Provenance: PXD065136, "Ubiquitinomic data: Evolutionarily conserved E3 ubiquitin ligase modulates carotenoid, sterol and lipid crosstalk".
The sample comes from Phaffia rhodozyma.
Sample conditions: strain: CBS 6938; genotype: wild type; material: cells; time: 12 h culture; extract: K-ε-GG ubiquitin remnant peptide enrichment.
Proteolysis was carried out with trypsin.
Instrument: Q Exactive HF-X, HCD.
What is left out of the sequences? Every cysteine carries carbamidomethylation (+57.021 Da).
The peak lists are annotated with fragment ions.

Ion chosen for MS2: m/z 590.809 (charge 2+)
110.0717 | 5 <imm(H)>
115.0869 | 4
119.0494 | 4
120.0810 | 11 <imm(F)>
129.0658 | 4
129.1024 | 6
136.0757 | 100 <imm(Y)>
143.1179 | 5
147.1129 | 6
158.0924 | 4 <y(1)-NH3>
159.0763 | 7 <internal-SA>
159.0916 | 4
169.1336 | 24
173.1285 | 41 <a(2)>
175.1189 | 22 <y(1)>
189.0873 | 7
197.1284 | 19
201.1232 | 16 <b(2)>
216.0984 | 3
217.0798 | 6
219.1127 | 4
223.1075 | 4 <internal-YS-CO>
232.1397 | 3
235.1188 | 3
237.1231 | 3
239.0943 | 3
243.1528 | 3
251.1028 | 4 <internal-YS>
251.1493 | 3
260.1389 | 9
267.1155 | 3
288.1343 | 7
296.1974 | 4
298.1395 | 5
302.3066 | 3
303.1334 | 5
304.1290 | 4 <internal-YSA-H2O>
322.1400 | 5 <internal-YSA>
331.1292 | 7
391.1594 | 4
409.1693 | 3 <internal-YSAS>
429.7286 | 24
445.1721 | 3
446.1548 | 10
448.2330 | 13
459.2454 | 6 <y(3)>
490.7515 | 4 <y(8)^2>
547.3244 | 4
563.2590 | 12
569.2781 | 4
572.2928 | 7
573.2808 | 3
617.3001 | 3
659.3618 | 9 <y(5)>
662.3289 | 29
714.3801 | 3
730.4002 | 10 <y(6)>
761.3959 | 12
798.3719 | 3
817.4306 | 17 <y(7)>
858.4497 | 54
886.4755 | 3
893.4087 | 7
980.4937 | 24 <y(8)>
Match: SIYSASIFHR (prob. 0.99)
Elemental formula: C54H81N15O15
Calculated monoisotopic mass: 1179.6037 Da
Explained intensity: 46%
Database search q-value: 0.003
Taxon: Phaffia rhodozyma
Observed mass: 1179.603 Da
Order not fixed by the main ion series: S1-I2, S6-I7, F8-H9